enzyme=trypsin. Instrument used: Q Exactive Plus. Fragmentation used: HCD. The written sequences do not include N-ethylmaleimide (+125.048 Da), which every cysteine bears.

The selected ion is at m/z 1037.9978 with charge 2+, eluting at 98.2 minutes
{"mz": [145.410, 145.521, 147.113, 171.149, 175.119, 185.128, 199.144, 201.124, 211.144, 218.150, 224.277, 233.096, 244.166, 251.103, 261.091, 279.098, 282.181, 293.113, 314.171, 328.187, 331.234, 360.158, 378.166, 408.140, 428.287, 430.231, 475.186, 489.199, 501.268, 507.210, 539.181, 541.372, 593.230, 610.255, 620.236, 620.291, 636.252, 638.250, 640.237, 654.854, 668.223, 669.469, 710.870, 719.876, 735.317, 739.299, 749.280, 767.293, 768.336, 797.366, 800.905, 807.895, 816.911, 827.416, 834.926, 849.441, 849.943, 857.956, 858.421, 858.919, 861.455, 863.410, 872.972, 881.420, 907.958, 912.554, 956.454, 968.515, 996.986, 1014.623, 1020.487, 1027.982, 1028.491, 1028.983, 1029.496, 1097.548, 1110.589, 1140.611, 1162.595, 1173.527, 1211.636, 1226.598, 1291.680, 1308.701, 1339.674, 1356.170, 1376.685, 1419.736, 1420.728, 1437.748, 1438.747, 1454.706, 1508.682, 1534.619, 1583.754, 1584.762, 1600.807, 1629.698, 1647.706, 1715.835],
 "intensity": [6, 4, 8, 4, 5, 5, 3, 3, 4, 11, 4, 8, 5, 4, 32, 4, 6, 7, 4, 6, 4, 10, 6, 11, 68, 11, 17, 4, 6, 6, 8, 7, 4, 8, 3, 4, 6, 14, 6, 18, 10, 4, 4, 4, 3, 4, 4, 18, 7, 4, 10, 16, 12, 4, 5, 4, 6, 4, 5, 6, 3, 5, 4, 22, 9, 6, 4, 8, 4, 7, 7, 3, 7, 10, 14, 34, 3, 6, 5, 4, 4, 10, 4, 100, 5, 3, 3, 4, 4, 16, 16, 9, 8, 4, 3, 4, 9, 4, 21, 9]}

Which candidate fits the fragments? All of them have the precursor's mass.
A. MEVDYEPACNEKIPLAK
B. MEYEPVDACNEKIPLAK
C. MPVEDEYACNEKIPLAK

A: MEVDYEPACNEKIPLAK.

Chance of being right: 99%
Assignments:
* 147.113 = y1
* 185.128 = internal LA
* 201.124 = y2-NH3
* 211.144 = internal IP
* 218.150 = y2
* 233.096 = a2
* 251.103 = internal DY-CO
* 261.091 = b2
* 279.098 = internal DY
* 282.181 = internal PLA
* 293.113 = internal YE
* 331.234 = y3
* 360.158 = b3
* 378.166 = internal VDY
* 408.140 = internal DYE
* 428.287 = y4
* 475.186 = b4
* 507.210 = internal EVDY
* 541.372 = y5
* 610.255 = a5
* 620.236 = b5-H2O
* 638.250 = b5
* 640.237 = internal PACNE
* 654.854 = y11++
* 669.469 = y6
* 739.299 = a6
* 749.280 = b6-H2O
* 767.293 = b6
* 768.336 = internal PACNEK
* 800.905 = y13++
* 858.421 = y14++
* 858.919 = y14++ isotope
* 907.958 = y15++
* 912.554 = y8
* 1028.983 = precursor-H2O++
* 1140.611 = y9
* 1211.636 = y10
* 1291.680 = y11-NH3
* 1308.701 = y11
* 1419.736 = y12-H2O
* 1420.728 = y12-NH3
* 1437.748 = y12
* 1438.747 = y12 isotope
* 1534.619 = b12
* 1600.807 = y13
* 1629.698 = b13-H2O
* 1647.706 = b13
* 1715.835 = y14